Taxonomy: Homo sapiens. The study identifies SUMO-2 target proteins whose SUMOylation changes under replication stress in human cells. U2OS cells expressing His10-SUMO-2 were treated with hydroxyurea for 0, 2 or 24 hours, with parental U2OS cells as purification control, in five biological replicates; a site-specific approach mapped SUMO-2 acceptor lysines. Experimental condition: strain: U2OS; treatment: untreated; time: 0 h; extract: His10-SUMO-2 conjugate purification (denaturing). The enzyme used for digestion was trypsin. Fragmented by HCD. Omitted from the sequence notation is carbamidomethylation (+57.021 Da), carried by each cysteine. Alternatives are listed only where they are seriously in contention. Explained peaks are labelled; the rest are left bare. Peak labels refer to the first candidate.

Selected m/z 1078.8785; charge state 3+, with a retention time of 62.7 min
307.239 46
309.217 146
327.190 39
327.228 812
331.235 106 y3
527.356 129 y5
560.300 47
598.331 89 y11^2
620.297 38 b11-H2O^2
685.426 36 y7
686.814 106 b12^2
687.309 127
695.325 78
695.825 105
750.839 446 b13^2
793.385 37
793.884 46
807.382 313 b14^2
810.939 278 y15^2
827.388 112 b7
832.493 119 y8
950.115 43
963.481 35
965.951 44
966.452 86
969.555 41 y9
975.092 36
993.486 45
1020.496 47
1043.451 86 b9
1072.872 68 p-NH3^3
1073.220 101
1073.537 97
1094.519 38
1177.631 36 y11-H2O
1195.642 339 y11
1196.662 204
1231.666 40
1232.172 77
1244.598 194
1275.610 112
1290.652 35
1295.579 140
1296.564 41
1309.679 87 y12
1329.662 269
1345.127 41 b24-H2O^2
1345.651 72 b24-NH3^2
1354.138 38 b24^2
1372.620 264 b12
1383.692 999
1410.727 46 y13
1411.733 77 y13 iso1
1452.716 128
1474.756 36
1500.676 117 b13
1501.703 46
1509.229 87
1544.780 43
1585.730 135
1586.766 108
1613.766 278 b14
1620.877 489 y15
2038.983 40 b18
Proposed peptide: GERHFAESETLDQLPLTNPEHFGTPVIAK isolated at M+1, 90%
Chemical formula: C144H221N39O46 | Theoretical neutral mass: 3232.6153 Da | Bonds covered: 13 of 28